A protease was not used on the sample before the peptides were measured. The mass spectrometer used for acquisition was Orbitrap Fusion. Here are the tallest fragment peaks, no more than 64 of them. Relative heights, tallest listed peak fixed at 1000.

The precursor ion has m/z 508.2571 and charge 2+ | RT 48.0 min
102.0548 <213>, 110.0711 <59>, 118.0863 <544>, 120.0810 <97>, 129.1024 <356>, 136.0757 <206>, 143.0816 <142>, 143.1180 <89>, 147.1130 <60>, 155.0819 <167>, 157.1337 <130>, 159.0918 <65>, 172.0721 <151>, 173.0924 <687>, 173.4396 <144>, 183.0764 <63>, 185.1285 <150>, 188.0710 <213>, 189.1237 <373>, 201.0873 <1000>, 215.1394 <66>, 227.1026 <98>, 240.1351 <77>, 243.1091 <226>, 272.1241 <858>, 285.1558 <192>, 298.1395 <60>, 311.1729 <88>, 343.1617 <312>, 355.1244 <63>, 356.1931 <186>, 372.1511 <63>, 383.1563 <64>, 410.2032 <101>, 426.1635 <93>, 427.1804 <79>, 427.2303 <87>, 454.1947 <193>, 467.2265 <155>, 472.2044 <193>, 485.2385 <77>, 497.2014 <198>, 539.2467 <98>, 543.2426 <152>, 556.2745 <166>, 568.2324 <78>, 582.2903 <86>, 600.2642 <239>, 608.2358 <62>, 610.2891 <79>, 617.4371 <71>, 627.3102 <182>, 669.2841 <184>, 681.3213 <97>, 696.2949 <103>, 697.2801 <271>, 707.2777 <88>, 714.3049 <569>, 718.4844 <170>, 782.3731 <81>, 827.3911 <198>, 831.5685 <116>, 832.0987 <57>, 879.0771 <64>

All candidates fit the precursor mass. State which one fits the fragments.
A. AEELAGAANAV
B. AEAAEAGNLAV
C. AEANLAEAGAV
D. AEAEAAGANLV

B = AEAAEAGNLAV.

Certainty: secure, 99%
Matched peaks: 201.09 -> b2, 272.12 -> b3, 173.09 -> a2, 714.30 -> b8, 118.09 -> y1, 189.12 -> y2, 343.16 -> b4, 697.28 -> b8-NH3, 600.26 -> b7, 243.11 -> internal-AGN, 102.05 -> imm E, 827.39 -> b9, 454.19 -> b5-H2O, 472.20 -> b5, 285.16 -> internal-GNL, 356.19 -> internal-AGNL, 543.24 -> b6, 172.07 -> internal-GN, 185.13 -> internal-LA, 143.08 -> internal-AA, 157.13 -> internal-LA-CO, 696.29 -> b8-H2O, 183.08 -> b2-H2O, 372.15 -> internal-EAGN